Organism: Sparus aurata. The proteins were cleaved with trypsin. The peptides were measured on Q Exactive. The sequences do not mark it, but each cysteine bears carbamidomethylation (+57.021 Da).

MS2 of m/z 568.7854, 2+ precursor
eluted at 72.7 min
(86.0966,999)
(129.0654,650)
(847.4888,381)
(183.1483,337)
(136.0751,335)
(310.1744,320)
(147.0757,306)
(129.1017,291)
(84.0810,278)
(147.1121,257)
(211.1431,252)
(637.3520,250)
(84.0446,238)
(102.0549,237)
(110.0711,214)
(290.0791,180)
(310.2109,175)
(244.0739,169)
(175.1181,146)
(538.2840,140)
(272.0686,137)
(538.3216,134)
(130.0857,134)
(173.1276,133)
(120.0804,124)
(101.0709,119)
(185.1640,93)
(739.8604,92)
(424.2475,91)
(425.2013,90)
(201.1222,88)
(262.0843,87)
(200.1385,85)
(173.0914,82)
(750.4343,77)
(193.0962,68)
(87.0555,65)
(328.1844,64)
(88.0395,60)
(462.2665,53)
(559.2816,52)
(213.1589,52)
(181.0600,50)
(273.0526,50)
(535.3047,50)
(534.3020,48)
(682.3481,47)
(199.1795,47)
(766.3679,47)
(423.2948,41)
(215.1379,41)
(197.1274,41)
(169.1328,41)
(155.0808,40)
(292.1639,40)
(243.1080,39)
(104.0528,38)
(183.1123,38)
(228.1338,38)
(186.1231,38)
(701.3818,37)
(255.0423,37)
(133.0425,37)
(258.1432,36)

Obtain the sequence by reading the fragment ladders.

With a charge of 2+, the precursor at m/z 568.7854 amounts to 1135.556 Da as a neutral molecule.

Series: y; read from: C-terminus; start: water plus a proton (19.018):
y1 147.1121: +128.0943 = K
y2 310.1744: +163.0623 = Y
y3 425.2013: +115.0269 = D
y4 538.2840: +113.0827 = L/I
y5 637.3520: +99.0680 = V
y6 750.4343: +113.0823 = L/I
y7 847.4888: +97.0545 = P
Gap between the last y ion and the whole peptide (MH+): 289.07 = a gap that could be C(+57.02) + E

So far the sequence reads {289.07}PLVLDYK, with masses in place of the unread parts. L stands for leucine or isoleucine, which have the same mass.

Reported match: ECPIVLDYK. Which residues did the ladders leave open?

Gap 289.07 -> EC(+57.02) (289.073)
Its calculated mass is 1135.558 Da, and the precursor gives 1135.556.

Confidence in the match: very strong
Annotated peaks: 86.0966 [imm(L/I)]; 847.4888 [y7]; 183.1483 [internal-PI-CO]; 136.0751 [imm(Y)]; 310.1744 [y2]; 129.1017 [y1-H2O]; 84.0810 [imm(K-NH3)]; 147.1121 [y1]; 211.1431 [internal-PI]; 637.3520 [y5]; 84.0446 [imm(E-H2O)]; 102.0549 [a1]; 290.0791 [b2]; 310.2109 [internal-PIV]; 538.2840 [y4]; 272.0686 [b2-H2O]; 538.3216 [internal-PIVLD]; 130.0857 [y1-NH3]; 185.1640 [internal-IV-CO]; 424.2475 [y7^2+]; 425.2013 [y3]; 262.0843 [a2]; 750.4343 [y6]; 328.1844 [internal-VLD]; 88.0395 [imm(D)]; 213.1589 [internal-IV]; 423.2948 [internal-PIVL]; 292.1639 [y2-H2O]; 701.3818 [internal-PIVLDY]; 133.0425 [imm(C(cam))]